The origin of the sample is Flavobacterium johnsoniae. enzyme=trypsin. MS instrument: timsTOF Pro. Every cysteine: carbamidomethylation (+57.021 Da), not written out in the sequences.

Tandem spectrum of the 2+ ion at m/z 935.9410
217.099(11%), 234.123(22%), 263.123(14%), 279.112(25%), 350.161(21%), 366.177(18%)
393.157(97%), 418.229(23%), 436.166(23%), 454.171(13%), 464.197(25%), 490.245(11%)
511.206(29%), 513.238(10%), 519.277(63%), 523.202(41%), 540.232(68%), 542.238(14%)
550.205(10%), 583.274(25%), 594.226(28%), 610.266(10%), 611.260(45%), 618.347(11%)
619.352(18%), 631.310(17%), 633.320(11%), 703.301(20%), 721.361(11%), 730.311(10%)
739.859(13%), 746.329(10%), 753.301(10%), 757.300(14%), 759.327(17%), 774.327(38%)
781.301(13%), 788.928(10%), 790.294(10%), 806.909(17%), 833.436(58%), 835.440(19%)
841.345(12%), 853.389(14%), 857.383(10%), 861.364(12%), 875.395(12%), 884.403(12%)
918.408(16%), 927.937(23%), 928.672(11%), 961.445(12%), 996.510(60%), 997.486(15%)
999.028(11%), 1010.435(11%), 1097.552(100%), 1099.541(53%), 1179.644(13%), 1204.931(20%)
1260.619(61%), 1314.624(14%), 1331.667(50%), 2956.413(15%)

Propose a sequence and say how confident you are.
NFMFAYTYSQVTGDVK
Match confidence: 99%

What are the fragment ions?
- a2, 234.123
- b3, 393.157
- y4, 418.229
- y9-NH3²⁺, 490.245
- y5, 519.277
- b4-NH3, 523.202
- b4, 540.232
- b5, 611.260
- y6, 618.347
- y13²⁺, 739.859
- a6, 746.329
- b6-NH3, 757.300
- b6, 774.327
- y8, 833.436
- y9, 996.510
- y10, 1097.552
- y11, 1260.619
- y12-NH3, 1314.624
- y12, 1331.667

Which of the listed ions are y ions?
y4, y5, y6, y8, y9, y10, y11, y12 and y13.

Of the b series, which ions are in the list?
b3, b4, b5 and b6.